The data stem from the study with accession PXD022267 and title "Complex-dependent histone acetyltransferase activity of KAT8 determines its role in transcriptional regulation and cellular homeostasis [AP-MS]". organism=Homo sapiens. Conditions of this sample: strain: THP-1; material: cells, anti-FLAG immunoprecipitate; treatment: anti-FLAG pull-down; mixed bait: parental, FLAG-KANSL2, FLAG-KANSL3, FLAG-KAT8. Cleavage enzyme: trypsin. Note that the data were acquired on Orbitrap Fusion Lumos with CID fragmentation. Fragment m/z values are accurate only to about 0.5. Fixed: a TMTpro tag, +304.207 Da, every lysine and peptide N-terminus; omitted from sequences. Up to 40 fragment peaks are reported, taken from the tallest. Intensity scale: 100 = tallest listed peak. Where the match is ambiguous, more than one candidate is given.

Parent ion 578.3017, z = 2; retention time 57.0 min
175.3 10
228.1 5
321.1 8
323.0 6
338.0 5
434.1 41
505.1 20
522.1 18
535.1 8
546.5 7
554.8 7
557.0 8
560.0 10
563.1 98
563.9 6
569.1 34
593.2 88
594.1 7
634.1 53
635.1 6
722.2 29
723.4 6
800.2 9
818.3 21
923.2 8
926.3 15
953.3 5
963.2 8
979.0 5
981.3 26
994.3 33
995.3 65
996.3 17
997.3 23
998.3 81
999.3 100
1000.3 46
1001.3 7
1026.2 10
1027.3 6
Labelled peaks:
mz,ion
338.0,y2 +YR
522.1,y4 +PS
593.2,y5 +A
722.2,y6 +E
434.1,b1 +E
563.1,b2 +E
634.1,b3 +A
818.3,b5 +PS
981.3,b6 +Y
321.1,y2-NH3
505.1,y4-NH3
800.2,b5-H2O
535.1,a2
953.3,a6
569.1,parent-H2O^2
594.1,y5 iso1
635.1,b3 iso1
Best match: EEAPSYR
Certainty: 98%
Not ruled out: none
Modified residues: only the fixed ones
Calculated monoisotopic mass: 1154.5892 Da
Source protein: PHD finger protein 20 (PHF20, Q9BVI0)
Neutral mass: 1154.589 Da
Order not shown by the fragments: P4-S5